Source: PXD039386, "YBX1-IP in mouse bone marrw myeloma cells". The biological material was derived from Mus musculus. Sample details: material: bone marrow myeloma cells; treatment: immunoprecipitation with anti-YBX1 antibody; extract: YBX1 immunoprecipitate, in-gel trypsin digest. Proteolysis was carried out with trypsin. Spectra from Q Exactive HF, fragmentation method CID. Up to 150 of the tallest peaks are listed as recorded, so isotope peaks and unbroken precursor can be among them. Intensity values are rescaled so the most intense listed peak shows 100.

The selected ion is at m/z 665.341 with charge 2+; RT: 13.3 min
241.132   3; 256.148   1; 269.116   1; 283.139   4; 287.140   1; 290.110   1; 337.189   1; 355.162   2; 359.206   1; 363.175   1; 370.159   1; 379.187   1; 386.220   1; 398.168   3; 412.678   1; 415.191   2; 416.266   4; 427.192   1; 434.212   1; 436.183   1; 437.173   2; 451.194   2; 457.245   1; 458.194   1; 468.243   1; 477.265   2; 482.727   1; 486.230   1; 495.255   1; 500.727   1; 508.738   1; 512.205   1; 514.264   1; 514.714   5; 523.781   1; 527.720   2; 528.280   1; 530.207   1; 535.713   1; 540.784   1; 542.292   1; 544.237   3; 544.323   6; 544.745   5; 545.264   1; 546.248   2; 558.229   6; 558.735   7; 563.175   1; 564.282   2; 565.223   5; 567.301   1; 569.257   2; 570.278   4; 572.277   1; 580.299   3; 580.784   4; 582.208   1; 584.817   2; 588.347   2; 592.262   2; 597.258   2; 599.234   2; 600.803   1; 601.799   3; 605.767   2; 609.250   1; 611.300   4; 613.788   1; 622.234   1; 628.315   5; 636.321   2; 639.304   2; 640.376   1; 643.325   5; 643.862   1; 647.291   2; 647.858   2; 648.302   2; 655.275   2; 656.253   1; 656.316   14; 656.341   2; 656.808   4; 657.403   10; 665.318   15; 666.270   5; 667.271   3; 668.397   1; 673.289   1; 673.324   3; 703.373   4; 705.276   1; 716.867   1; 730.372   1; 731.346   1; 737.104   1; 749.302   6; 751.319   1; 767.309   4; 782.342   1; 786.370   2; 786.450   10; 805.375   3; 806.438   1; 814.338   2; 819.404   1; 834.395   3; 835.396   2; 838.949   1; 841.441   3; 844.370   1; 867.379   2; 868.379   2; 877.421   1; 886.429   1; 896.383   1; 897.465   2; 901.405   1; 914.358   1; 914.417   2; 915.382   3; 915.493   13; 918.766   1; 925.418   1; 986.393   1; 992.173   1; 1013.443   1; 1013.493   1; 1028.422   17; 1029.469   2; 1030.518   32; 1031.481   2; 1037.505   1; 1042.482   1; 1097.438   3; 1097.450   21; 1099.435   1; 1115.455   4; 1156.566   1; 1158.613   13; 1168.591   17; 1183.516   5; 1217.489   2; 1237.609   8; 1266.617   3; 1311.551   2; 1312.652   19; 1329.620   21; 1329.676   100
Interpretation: [Carbamidomethyl]-NKDEEIQQLR (70%); or NK[Carbamidomethyl]DEEIQQLR (15%); or another sequence or form (15%)
The fragments leave the site open.
Species: Mus musculus
Assigned peaks (top candidate):
* 283.14 = b_2-17
* 398.17 = b_3-17
* 415.19 = b_3
* 416.27 = y_3
* 544.24 = b_4
* 544.32 = y_4
* 640.38 = y_5-17
* 655.28 = b_5-18
* 656.25 = b_5-17
* 656.34 = p-18^2
* 657.40 = y_5
* 673.29 = b_5
* 786.37 = b_6
* 786.45 = y_6
* 886.43 = a_7
* 897.47 = y_7-18
* 914.42 = b_7
* 915.49 = y_7
* 1013.49 = y_8-17
* 1030.52 = y_8
* 1042.48 = b_8
* 1158.61 = y_9
* 1329.68 = p